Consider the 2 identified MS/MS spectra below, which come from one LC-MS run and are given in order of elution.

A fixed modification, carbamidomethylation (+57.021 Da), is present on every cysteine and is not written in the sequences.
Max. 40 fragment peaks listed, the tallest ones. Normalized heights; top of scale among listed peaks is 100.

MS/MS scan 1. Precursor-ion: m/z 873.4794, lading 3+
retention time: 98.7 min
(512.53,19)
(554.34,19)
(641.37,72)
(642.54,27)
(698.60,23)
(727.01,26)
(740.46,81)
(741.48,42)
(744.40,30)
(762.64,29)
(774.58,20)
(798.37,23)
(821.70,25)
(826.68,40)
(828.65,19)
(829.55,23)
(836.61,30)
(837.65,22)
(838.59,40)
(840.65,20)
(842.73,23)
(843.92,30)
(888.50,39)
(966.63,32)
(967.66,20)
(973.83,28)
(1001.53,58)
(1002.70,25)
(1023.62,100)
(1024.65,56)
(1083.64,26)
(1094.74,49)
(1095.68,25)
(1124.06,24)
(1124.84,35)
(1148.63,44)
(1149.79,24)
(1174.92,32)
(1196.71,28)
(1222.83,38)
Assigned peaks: y5 at 554.34; y6 at 641.37; y7 at 740.46; y9 at 966.63; y10 at 1023.62; y11 at 1094.74; y20(2+) at 973.83; y23(2+) at 1124.06; y24(2+) at 1174.92; b11 at 1083.64; b12 at 1196.71; b14(2+) at 698.60; b15(2+) at 727.01; b16(2+) at 762.64; b17(2+) at 798.37; b18(2+) at 826.68; y10(2+) or y16(3+) at 512.53; y6 iso1 at 642.54; y7 iso1 at 741.48; y9 iso1 at 967.66; y10 iso1 at 1024.65
Candidate sequences:
1. GVLTGEDARIAIQAGAAGIIVSNHGAR as its M+1 isotope (confidence 0.99)
Residues whose order the peaks leave open: G1-L3, G5-D7, A8-A11, Q13-A14, N23-R27

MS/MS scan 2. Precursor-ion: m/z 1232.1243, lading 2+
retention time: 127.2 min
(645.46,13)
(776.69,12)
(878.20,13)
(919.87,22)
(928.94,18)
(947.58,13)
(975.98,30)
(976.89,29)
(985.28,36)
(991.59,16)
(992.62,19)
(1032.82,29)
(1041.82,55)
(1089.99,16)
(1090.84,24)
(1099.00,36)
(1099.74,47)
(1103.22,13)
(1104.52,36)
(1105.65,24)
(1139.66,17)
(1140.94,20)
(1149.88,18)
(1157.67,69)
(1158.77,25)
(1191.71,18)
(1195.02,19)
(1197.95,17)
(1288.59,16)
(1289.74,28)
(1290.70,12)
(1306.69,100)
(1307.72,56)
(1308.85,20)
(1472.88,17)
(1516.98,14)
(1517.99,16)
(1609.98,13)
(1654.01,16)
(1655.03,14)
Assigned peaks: y8 at 947.58; y10 at 1157.67; y13 at 1472.88; y14 at 1609.98; b9 at 991.59; b10 at 1104.52; b11 at 1191.71; b12 at 1306.69; b15 at 1654.01; b16(2+) at 878.20; b18(2+) at 985.28; b21(2+) at 1149.88; y10-18 at 1139.66; b12-18 at 1288.59; b12-17 at 1289.74; y18(2+) or b19(2+) at 1041.82; y19(2+) or b20(2+) at 1099.00; b10 iso1 at 1105.65; y10 iso1 at 1158.77; b12-17 iso1 at 1290.70; b12 iso1 at 1307.72; b15 iso1 at 1655.03
Candidate sequences:
1. GPLNNWATHLSDPLHTTIIDTF (confidence 0.98)
Specificity: one end was not made by the enzyme | Residues whose order the peaks leave open: G1-T8, P13-L14, T17-I18, I19-T21

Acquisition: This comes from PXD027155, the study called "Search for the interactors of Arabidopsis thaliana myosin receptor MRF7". In terms of species, the sample is from Arabidopsis thaliana. Experimental condition: strain: Col-0; material: whole seedlings; genotype: wild type; treatment: GFP-Trap pull-down; time: 2 weeks; medium: half-strength MS agar; extract: GFP-Trap co-immunoprecipitate, in-gel trypsin digest. Digestion was done with trypsin. Spectra were acquired by CID fragmentation; the instrument was LTQ Orbitrap Velos. MS2 resolution: low (0.5 m/z tolerance).